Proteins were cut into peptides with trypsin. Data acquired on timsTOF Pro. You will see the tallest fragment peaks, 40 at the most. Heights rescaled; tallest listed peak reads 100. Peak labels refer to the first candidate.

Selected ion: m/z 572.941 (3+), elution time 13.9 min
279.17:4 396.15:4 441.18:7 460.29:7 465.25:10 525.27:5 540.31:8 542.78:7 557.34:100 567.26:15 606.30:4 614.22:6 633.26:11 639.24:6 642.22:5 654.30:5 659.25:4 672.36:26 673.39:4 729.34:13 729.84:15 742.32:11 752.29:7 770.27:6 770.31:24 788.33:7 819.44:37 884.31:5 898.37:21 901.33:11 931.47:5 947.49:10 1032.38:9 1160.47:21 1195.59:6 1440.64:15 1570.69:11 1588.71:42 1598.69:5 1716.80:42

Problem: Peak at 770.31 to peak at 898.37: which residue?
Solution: The separation is 128.06, consistent with glutamine (Q) at residue mass 128.06.

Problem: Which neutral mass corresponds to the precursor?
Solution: 1715.801 Da, where the mass equals 3 times (m/z − 1.00728).

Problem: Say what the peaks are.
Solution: 460.29 -> y4, 557.34 -> y5, 279.17 -> y5++, 672.36 -> y6, 819.44 -> y7, 947.49 -> y8, 542.78 -> y9++, 729.34 -> y12++, 1588.71 -> y13, 633.26 -> b5, 770.31 -> b6, 898.37 -> b7, 1160.47 -> b9, 540.31 -> y5-NH3, 465.25 -> y8-H2O++, 1195.59 -> y10-H2O, 1440.64 -> y12-NH3, 1570.69 -> y13-H2O, 441.18 -> b7-NH3++, 742.32 -> a6, 567.26 -> precursor-NH3+++, 1716.80 -> precursor, 396.15 -> EEH internal, 729.84 -> y12++ isotope

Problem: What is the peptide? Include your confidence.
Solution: KMDEEHQFDPSVVR, confident, 99%